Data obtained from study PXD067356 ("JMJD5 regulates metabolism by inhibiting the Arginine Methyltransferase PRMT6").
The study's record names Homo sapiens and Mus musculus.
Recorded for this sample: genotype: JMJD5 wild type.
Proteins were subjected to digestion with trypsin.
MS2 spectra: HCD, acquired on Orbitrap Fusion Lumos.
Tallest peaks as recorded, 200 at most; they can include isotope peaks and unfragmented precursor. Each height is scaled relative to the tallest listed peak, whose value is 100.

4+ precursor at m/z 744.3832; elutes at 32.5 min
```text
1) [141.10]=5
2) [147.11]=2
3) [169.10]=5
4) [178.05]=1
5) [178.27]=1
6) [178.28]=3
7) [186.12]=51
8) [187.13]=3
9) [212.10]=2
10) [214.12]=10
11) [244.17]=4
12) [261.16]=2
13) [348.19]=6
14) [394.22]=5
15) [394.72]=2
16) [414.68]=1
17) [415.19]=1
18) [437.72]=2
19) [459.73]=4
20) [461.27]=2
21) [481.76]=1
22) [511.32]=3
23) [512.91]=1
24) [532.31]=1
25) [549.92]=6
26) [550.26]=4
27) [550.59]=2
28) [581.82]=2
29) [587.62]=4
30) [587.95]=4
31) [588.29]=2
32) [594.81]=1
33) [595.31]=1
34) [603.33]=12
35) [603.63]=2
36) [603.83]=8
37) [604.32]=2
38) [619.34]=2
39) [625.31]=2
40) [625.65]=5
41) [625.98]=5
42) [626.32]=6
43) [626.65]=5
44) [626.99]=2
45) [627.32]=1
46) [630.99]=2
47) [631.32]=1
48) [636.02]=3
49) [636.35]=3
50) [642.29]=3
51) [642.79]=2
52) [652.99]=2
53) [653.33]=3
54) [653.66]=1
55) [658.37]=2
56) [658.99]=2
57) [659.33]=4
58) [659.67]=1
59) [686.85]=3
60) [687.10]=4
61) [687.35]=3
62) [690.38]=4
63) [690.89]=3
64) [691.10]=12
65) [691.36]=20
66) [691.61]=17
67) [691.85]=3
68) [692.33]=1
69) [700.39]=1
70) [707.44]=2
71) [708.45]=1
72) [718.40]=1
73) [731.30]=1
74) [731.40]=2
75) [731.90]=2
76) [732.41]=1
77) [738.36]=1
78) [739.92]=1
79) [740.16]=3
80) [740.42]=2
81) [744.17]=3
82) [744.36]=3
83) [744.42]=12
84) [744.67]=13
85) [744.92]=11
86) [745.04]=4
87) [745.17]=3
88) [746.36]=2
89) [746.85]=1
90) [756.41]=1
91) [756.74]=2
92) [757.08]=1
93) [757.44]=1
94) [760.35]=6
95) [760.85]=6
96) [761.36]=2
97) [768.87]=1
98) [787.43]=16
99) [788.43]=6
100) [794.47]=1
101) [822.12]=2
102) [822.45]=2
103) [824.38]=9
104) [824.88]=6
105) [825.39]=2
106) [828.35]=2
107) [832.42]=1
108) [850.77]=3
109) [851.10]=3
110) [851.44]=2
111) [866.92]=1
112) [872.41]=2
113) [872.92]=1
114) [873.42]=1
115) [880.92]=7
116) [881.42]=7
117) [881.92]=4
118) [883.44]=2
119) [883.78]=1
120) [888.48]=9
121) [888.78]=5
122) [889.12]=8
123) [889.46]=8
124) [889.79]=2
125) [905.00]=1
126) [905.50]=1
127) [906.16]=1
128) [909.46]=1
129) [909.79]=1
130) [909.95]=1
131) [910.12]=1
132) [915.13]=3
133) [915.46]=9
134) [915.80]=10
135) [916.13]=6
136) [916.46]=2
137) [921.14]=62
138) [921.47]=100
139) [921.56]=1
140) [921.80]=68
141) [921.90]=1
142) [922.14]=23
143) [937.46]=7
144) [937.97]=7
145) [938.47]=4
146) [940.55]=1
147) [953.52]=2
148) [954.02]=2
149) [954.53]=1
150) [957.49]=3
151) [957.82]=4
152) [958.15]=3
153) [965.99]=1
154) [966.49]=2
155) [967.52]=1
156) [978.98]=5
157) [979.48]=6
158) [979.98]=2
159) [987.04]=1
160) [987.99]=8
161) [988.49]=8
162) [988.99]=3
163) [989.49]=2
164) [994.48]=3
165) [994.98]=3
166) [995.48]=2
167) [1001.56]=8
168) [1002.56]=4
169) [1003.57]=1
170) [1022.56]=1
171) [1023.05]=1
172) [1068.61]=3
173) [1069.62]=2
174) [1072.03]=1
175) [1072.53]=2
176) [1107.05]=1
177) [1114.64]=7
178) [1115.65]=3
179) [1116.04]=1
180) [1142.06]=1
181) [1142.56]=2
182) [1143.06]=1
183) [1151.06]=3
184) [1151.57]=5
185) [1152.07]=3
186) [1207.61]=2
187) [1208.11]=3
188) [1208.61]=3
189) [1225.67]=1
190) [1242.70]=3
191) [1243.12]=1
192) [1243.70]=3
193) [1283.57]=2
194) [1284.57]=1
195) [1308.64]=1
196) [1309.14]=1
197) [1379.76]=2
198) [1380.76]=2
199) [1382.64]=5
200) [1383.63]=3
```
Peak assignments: 147.11 = y1+, 261.16 = y2+, 348.19 = y3+, 461.27 = y4+, 532.31 = y5+, 619.34 = y6+, 690.38 = y7+, 787.43 = y8+, 394.22 = y8++, 888.48 = y9+, 1001.56 = y10+, 1114.64 = y11+, 1242.70 = y12+, 1379.76 = y13+, 739.92 = y14++, 967.52 = y18++, 850.77 = y24+++, 888.78 = y25+++, 921.14 = y26+++, 691.10 = y26++++, 214.12 = b2+, 1225.67 = y12-NH3+, 731.40 = y14-NH3++, 186.12 = a2+, 141.10 = PA-CO internal, 169.10 = PA internal, 212.10 = PN internal, 187.13 = a2+ M+1, 394.72 = y8++ M+1, 691.36 = y26++++ M+1, 691.61 = y26++++ M+2, 691.85 = y26++++ M+3, 731.90 = y14-NH3++ M+1, 732.41 = y14-NH3++ M+2, 740.42 = y14++ M+1, 788.43 = y8+ M+1, 851.10 = y24+++ M+1, 851.44 = y24+++ M+2, 889.12 = y25+++ M+1, 889.46 = y25+++ M+2, 889.79 = y25+++ M+3, 921.47 = y26+++ M+1, 921.80 = y26+++ M+2, 922.14 = y26+++ M+3, 1002.56 = y10+ M+1, 1003.57 = y10+ M+2, 1115.65 = y11+ M+1, 1243.70 = y12+ M+1, 1380.76 = y13+ M+1
Suggested sequence: NVPNGNSRSDQQAQVHQLLTPASAISNK
Est. probability: 0.99
Alternatives: none
Mods: none; Elemental formula: C123H204N42O44; Theoretical neutral mass: 2973.5017 Da; Bond coverage: 18 of 27; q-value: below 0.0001; Precursor neutral mass: 2973.504 Da; Order not shown by the fragments: N1-V2, G5-D10, Q11-Q14